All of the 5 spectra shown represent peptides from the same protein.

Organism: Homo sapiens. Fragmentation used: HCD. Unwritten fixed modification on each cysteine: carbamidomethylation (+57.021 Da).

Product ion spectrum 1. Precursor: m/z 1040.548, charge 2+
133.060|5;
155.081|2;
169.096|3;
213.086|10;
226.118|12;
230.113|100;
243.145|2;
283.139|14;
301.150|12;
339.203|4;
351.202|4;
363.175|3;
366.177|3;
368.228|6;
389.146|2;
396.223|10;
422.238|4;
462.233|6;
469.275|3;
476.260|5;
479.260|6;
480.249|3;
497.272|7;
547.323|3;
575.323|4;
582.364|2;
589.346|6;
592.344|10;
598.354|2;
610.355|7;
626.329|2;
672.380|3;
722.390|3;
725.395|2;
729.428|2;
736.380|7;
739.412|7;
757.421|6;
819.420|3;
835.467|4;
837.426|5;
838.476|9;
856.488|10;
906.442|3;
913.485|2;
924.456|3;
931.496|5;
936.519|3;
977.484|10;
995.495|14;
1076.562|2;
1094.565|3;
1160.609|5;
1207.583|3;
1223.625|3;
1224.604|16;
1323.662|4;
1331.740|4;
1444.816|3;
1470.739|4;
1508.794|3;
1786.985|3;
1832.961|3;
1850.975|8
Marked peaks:
133.060	y1
155.081	b2
169.096	internal AP
213.086	y2-NH3
226.118	internal PQ
230.113	y2
283.139	b3
301.150	y3
339.203	internal PQL
363.175	internal PQH
368.228	a4
396.223	b4
469.275	a5
476.260	internal PQHI
479.260	b5-H2O
497.272	b5
589.346	internal PQHIL
592.344	b6-H2O
610.355	b6
729.428	a7
736.380	internal PQHILM(+15.99)
739.412	b7-H2O
757.421	b7
838.476	b8-H2O
856.488	b8
936.519	b9-NH3
1160.609	y11-CH4SO
1207.583	y11-NH3
1224.604	y11
1323.662	y12
1331.740	b12
1444.816	b13
1470.739	y13
1786.985	b17-CH4SO
1832.961	b17-H2O
1850.975	b17
Interpretation: GPQLTLFVPQHILM(+15.99)TSAPN 99%

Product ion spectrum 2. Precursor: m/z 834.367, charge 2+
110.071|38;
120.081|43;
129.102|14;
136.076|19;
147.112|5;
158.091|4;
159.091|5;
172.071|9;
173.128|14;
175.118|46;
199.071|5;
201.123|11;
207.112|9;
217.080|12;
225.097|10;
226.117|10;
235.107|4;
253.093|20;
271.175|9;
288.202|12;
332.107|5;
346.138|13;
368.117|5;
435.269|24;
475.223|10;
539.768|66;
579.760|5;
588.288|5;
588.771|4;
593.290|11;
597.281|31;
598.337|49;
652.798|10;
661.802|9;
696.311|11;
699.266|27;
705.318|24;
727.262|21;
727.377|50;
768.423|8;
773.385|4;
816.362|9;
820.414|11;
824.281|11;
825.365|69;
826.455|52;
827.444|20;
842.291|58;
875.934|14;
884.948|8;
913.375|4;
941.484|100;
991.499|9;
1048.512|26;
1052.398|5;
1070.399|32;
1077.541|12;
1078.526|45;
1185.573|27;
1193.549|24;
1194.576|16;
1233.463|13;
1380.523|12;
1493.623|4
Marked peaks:
110.071	H immonium
120.081	F immonium
136.076	Y immonium
158.091	y1-NH3
175.118	y1
199.071	internal SE-H2O
207.112	internal FS-CO
217.080	internal SE
225.097	internal DH-CO
235.107	internal FS
253.093	internal DH
271.175	y2-NH3
288.202	y2
332.107	internal SED
346.138	b3
368.117	internal DHD
435.269	y3
539.768	y8(2+)
588.771	y9-NH3(2+)
597.281	y9(2+)
598.337	y4
652.798	y10-H2O(2+)
661.802	y10(2+)
696.311	y11-H2O(2+)
699.266	a6
705.318	y11(2+)
727.262	b6
727.377	y5
824.281	b7-H2O
825.365	prec-H2O(2+)
842.291	b7
1052.398	b9-H2O
1070.399	b9
1078.526	y8
1193.549	y9
1233.463	b10
1380.523	b11
1493.623	b12
Interpretation: (-17.03)-QFSEDHDVEYFLR 99%

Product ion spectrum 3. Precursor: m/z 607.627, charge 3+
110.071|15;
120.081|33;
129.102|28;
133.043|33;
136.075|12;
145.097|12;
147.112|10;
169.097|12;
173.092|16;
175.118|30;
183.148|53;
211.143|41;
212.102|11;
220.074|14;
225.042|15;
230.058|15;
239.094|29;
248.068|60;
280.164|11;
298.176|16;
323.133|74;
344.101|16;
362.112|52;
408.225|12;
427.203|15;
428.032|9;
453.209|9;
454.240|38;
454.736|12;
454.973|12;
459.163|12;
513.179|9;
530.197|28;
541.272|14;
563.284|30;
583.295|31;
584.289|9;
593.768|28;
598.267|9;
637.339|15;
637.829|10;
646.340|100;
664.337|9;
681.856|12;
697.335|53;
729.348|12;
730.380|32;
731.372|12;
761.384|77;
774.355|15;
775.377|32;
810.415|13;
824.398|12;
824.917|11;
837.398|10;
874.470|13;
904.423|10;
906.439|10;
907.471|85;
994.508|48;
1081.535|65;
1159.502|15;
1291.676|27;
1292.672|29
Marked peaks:
110.071	H immonium
133.043	a1
169.097	internal PA
175.118	y1
183.148	internal PL-CO
211.143	internal PL
212.102	internal NP
220.074	a2
230.058	b2-H2O
248.068	b2
280.164	internal PLS-H2O
298.176	internal PLS
344.101	b3-H2O
362.112	b3
427.203	y3
454.240	y8(2+)
459.163	b4
513.179	b5-NH3
530.197	b5
541.272	y10(2+)
583.295	y5
637.339	y12-H2O(2+)
637.829	y12-NH3(2+)
646.340	y12(2+)
681.856	y13(2+)
697.335	y6
730.380	y14(2+)
810.415	y7
907.471	y8
994.508	y9
1081.535	y10
1291.676	y12
1292.672	y12 13C
Interpretation: CSNPAPLSSPLNGVHDR 99%

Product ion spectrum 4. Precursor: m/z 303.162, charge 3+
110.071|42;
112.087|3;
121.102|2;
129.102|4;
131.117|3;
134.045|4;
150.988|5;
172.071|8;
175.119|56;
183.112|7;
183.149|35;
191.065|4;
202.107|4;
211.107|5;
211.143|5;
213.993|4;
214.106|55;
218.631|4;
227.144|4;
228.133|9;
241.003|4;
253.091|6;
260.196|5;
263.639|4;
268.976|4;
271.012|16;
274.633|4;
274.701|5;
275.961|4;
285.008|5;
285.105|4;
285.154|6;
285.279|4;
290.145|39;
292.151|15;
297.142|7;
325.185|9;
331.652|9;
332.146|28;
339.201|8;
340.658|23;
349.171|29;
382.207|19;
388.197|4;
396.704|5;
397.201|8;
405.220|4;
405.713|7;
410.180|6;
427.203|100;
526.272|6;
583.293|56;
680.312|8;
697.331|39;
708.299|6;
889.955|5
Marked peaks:
110.071	H immonium
112.087	R-NH3 immonium
172.071	internal NG
175.119	y1
183.149	a2
211.143	b2
214.106	y3(2+)
228.133	internal LN
253.091	internal HD
263.639	y4(2+)
285.154	internal LNG
290.145	y2
292.151	y5(2+)
325.185	b3
340.658	y6-NH3(2+)
349.171	y6(2+)
382.207	b4
396.704	y7-H2O(2+)
397.201	y7-NH3(2+)
405.713	y7(2+)
410.180	y3-NH3
427.203	y3
526.272	y4
583.293	y5
680.312	y6-NH3
697.331	y6
Interpretation: PLNGVHDR 99%

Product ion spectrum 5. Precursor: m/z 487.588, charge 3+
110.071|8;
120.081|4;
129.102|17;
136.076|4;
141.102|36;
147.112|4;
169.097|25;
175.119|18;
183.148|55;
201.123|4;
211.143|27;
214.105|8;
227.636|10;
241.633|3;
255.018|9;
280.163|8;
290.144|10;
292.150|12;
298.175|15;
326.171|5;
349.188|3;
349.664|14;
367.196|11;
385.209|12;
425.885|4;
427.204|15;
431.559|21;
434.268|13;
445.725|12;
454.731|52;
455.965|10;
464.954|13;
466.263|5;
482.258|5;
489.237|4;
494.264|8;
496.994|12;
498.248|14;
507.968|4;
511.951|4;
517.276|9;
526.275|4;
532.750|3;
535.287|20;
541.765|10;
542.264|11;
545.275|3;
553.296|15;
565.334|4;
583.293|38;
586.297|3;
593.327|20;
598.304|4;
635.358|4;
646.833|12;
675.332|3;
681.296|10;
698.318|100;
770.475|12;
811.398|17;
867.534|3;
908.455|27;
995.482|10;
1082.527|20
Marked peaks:
110.071	H immonium
141.102	a2
169.097	b2
175.119	y1
183.148	internal PL-CO
201.123	internal LS
211.143	internal PL
214.105	y3(2+)
280.163	internal PLS-H2O
290.144	y2
292.150	y5(2+)
298.175	internal PLS
326.171	internal PLN(+0.98)
349.664	y6(2+)
385.209	internal PLSS
427.204	y3
431.559	y12(3+)
445.725	y8-H2O(2+)
454.731	y8(2+)
466.263	b5
482.258	internal PLSSP
489.237	y9-H2O(2+)
498.248	y9(2+)
526.275	y4
535.287	b6-H2O
541.765	y10(2+)
542.264	y10(2+) 13C
553.296	b6
583.293	y5
598.304	y11(2+)
646.833	y12(2+)
681.296	y6-NH3
698.318	y6
811.398	y7
908.455	y8
995.482	y9
1082.527	y10
Interpretation: PAPLSSPLN(+0.98)GVHDR 99%

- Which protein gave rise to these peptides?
  Beta-galactosidase (GLB1, P16278).

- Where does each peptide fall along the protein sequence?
  QFSEDHDVEYFLR (97-109), CSNPAPLSSPLNGVHDR (426-442), PAPLSSPLNGVHDR (429-442), PLNGVHDR (435-442), GPQLTLFVPQHILMTSAPN (596-614).

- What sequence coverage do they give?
  49 of 677 residues covered (7%).